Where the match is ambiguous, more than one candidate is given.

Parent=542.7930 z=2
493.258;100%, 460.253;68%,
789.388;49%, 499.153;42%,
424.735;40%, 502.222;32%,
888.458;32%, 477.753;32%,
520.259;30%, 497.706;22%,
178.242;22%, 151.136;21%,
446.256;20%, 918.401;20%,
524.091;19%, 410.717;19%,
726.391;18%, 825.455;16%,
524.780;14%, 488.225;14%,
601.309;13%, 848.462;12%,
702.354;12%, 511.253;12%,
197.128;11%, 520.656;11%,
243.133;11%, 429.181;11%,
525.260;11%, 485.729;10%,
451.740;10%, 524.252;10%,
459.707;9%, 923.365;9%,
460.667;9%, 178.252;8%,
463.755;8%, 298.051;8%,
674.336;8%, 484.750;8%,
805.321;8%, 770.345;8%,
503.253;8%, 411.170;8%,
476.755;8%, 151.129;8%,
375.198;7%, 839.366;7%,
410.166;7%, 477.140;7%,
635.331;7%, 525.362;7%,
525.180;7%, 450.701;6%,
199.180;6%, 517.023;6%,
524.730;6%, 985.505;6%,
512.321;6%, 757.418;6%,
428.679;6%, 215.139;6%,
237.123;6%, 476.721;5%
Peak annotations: 237.123 [y2], 488.225 [y4], 601.309 [y5], 702.354 [y6], 789.388 [y7], 888.458 [y8], 985.505 [y9], 493.258 [y9^2], 197.128 [b2], 848.462 [b8], 424.735 [b8^2], 460.253 [b9^2], 484.750 [y9-NH3^2], 451.740 [b9-NH3^2]
Top candidate: VPVSTINHAF (prob. 0.99)
PTMs: none | Elemental formula: C50H77N13O14 | Mass error: +0.1 ppm | Intensity explained: 38% | Cleavages seen: 8 of 9 | Taxon: Homo sapiens | Observed mass: 1083.571 Da | Order not fixed by the main ion series: N7-H8

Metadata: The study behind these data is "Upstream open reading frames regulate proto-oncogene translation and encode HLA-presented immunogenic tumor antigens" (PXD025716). Material from Homo sapiens was analysed. Sample conditions: material: CD34-enriched hematopoietic progenitor cells from mobilized blood; clinical group: benign (no hematological malignancy); extract: HLA class I peptides (W6/32 immunoaffinity); method: nano-LC-MS/MS, Orbitrap Fusion Lumos, CID, positive. Digestion enzyme: none used. MS2 fragmentation method: CID.